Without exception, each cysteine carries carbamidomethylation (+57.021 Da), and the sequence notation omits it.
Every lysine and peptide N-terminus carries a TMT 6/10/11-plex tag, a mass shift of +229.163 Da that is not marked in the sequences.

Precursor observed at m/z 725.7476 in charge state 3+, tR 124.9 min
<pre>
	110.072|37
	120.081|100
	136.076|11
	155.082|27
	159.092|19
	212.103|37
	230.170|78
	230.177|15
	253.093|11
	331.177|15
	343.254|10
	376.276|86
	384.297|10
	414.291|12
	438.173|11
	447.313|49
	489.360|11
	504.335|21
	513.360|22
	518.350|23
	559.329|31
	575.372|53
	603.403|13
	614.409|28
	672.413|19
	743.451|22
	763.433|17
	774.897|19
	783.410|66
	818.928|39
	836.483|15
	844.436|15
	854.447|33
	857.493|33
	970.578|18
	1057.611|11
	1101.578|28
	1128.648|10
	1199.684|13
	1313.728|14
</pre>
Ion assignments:
* 376.276 = y1
* 504.335 = y2
* 603.403 = y3
* 763.433 = y4
* 414.291 = b2
* 513.360 = b3
* 614.409 = b4
* 1101.578 = b8
* 1313.728 = b10
* 159.092 = immonium W
* 230.170 = intact tag
First choice: ALVTWEGDVLVCVQK
Posterior probability: 0.98
Other candidates: nothing close
Calculated monoisotopic mass: 2174.2175 Da; Precursor error: +1.6 ppm; Intensity explained: 31%; Bonds covered: 9 of 14; Species: Homo sapiens; Neutral mass: 2174.221 Da

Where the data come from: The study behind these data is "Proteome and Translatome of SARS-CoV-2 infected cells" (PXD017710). Organism(s): Homo sapiens. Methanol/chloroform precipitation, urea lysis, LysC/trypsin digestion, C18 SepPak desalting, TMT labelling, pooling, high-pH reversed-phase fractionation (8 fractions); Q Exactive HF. Sample details: run type: fraction series; material: cells; fraction: 6. The protein sample was treated with trypsin for digestion. Precursors were fragmented using HCD; instrument: Q Exactive HF.